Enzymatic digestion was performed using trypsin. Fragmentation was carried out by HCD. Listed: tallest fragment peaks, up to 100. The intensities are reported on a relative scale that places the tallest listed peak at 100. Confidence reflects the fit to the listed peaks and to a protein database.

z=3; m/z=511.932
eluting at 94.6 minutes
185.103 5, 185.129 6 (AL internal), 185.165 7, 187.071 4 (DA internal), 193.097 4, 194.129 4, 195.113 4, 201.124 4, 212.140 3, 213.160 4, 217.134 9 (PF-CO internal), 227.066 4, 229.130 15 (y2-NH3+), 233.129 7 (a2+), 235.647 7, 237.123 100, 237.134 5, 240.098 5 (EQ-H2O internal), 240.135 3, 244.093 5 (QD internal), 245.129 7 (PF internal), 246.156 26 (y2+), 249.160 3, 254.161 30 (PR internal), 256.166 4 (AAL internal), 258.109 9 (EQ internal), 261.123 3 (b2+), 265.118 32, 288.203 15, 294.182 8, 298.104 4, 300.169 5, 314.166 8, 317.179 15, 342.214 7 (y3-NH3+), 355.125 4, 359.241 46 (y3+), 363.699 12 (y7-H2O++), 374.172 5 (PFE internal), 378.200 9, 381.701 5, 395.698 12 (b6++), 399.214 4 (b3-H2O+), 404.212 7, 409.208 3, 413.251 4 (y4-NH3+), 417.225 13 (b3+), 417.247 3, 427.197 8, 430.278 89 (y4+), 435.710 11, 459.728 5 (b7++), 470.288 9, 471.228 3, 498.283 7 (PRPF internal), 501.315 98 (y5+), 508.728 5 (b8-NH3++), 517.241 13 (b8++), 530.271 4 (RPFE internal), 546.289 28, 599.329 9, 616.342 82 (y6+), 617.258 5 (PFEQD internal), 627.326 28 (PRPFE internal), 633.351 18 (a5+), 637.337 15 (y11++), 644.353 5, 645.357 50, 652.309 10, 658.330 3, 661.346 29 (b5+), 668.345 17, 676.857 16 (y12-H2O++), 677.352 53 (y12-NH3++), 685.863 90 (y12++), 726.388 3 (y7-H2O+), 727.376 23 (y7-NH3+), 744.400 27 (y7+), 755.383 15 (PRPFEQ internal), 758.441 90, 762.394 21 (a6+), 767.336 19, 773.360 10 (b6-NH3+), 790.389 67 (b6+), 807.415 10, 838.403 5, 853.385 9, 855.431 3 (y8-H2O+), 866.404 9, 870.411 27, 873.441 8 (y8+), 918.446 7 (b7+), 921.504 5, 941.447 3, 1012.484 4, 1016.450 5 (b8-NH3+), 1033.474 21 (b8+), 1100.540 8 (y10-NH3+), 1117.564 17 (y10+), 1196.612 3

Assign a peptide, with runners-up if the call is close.
YPRPFEQDAALAR - high

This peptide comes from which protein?
Pantothenate synthetase (panC, Q8KBY5), residues 71 to 83.

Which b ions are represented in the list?
b2, b3, b5, b6, b7 and b8.